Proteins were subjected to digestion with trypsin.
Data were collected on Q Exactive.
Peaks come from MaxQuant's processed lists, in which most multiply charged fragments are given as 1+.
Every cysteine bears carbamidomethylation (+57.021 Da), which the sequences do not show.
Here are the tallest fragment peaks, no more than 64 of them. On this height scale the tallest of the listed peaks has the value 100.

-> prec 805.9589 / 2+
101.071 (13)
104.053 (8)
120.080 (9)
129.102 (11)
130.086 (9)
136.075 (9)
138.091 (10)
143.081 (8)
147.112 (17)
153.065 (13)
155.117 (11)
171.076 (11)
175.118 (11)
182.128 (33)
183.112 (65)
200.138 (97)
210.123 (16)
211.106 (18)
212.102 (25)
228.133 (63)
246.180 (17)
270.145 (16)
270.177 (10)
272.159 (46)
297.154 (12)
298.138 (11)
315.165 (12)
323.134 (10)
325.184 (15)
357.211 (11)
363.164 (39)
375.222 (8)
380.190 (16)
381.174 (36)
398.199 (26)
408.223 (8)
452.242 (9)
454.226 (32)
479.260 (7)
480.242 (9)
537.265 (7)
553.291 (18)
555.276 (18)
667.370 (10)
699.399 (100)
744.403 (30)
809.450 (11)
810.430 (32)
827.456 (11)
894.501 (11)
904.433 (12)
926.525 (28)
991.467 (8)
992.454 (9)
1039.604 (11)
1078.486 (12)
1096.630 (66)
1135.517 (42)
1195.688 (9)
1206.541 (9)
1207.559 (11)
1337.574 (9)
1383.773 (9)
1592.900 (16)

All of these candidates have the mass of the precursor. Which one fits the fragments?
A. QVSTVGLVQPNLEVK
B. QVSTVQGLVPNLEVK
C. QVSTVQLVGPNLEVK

A: QVSTVGLVQPNLEVK.

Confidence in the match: 99%
Ions assigned: {"y1 +K": 147.112, "y2 +V": 246.180, "y3 +E": 375.222, "y6 +PNL": 699.399, "y7 +Q": 827.456, "y8 +V": 926.525, "y9 +L": 1039.604, "y10 +G": 1096.630, "y11 +V": 1195.688, "y13 +ST": 1383.773, "b2 +QV": 228.133, "b3 +S": 315.165, "y1-H2O": 129.102, "y1-NH3": 130.086, "y3-H2O": 357.211, "y7-H2O": 809.450, "y7-NH3": 810.430, "b2-H2O": 210.123, "b2-NH3": 211.106, "b3-H2O": 297.154, "b3-NH3": 298.138, "b4-H2O": 398.199, "b6-NH3": 555.276, "b7-H2O": 667.370, "b9-H2O": 894.501, "a1": 101.071, "a2": 200.138, "internal PN": 212.102, "internal VGL": 270.177, "internal VQP": 325.184, "internal PNLE": 454.226, "internal PNLEV": 553.291}